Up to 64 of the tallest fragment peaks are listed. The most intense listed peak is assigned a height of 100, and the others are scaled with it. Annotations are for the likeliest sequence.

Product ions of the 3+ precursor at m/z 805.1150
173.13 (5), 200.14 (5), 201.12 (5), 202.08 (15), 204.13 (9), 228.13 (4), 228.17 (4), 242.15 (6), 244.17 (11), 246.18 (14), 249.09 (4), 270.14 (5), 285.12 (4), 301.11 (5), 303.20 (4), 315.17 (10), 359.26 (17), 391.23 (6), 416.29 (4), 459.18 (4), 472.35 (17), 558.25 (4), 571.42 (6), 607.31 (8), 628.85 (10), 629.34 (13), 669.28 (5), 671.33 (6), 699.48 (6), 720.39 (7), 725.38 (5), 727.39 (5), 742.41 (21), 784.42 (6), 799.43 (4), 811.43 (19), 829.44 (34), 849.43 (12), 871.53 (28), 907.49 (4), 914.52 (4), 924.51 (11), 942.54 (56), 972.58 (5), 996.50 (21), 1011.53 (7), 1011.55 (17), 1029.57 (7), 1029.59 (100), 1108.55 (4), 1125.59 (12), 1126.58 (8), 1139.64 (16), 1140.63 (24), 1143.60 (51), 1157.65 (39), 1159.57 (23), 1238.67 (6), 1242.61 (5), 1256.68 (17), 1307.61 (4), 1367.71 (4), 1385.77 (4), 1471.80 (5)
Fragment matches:
ion	m/z
y2 +VK	246.18
y3 +L	359.26
y4 +L	472.35
y5 +V	571.42
y6 +Q	699.48
y7 +D[Carbamidomethyl]	871.53
y9 +SA	1029.59
y10 +Q	1157.65
b2 +KV	228.17
b6 2+	315.17
b7 +L	742.41
b8 +S	829.44
b11 +ISN	1143.60
b12 +L	1256.68
b12 2+	628.85
y10-H2O	1139.64
y10-NH3	1140.63
b7-NH3	725.38
b8-H2O	811.43
b9-H2O	924.51
b10-H2O	1011.55
b11-H2O	1125.59
b11-NH3	1126.58
b12-H2O	1238.67
b13-NH3	1367.71
b14-H2O 2+	727.39
LS-CO internal	173.13
NL-CO internal	200.14
LS internal	201.12
SN internal	202.08
NL internal	228.13
LQ internal	242.15
D[Carbamidomethyl]Q internal	301.11
QSAD[Carbamidomethyl] internal	459.18
Sequence: KVGNTELSISNLQSAD[Carbamidomethyl]QVLLVK
P(correct): 0.90
Formula: C104H181N29O36
Calculated mass: 2412.3224 Da
Matched intensity: 68%
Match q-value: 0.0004

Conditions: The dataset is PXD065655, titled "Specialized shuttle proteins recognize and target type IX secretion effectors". This sample is of Flavobacterium johnsoniae origin. Sample conditions: strain: CJ1827 (streptomycin-resistant derivative of ATCC 17061); material: cell lysate; medium: Casitone Yeast Extract (CYE); extract: anti-GFP co-immunoprecipitation after DSSO cross-linking. The proteins had been digested by trypsin. The instrument used was Q Exactive Plus. Peaks come from MaxQuant's processed lists, in which most multiply charged fragments are given as 1+.